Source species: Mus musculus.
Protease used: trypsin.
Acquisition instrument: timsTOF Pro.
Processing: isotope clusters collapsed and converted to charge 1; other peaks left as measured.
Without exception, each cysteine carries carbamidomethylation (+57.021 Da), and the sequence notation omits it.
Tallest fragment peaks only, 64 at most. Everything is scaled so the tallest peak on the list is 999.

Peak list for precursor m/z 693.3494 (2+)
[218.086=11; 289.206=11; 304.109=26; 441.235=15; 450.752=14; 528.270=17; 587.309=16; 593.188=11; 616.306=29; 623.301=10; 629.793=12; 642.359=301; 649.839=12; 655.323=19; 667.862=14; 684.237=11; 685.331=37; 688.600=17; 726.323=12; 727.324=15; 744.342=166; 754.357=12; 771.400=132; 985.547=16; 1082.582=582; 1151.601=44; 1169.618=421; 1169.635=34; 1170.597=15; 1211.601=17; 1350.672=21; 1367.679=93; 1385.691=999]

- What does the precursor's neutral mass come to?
  1384.684 Da, from (m/z − 1.00728) × 2.

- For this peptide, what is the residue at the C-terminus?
  Arginine (R).

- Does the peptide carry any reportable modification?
  The answer is yes: hydroxyisobutyrylation on K5.

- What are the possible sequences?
  1. SESPK(hib)EPEQLR	fairly high, 90%

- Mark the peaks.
  precursor = 1385.69, y8 = 1082.58, y9 = 1169.62, y5 = 642.36, b6 = 744.34, y6 = 771.40, y9-H2O = 1151.60, b3 = 304.11, y4-NH3 = 528.27, b10 = 1211.60, y7 = 985.55, b6-NH3 = 727.32, internal-PK(hib)E = 441.24, y10++ = 649.84, b6-H2O = 726.32

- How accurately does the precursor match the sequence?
  Against the calculated m/z of 693.3490, the error is +0.6 ppm.

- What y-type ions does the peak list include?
  y5, y6, y7, y8, y9 and y10.